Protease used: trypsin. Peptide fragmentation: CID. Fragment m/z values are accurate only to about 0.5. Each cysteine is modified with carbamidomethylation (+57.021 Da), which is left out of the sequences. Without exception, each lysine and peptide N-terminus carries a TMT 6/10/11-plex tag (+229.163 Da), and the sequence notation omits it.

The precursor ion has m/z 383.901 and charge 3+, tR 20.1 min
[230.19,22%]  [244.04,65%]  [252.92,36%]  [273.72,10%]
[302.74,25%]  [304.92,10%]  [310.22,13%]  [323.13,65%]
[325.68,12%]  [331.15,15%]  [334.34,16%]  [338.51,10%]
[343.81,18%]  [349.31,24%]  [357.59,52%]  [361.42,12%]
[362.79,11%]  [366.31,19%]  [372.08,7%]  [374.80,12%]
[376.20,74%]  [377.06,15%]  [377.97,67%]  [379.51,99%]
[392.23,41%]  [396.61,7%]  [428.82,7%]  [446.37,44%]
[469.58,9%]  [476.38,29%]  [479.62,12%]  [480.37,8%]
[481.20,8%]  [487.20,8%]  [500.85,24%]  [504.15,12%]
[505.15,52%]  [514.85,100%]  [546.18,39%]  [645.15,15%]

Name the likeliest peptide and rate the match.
{"ATSGVEK": 0.98}

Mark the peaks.
y1 = 376.20; y2 = 505.15; y3++ = 302.74; y4++ = 331.15; y5++ = 374.80; b4 = 546.18; b4++ = 273.72; b5 = 645.15; b5++ = 323.13; y2-H2O = 487.20; precursor-H2O+++ = 377.97; y1 13C = 377.06

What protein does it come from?
Kelch-like protein 7 (Klhl7, Q8BUL5), residues 2 to 8.

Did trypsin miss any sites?
Missed sites: 0.

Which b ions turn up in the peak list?
b4 and b5.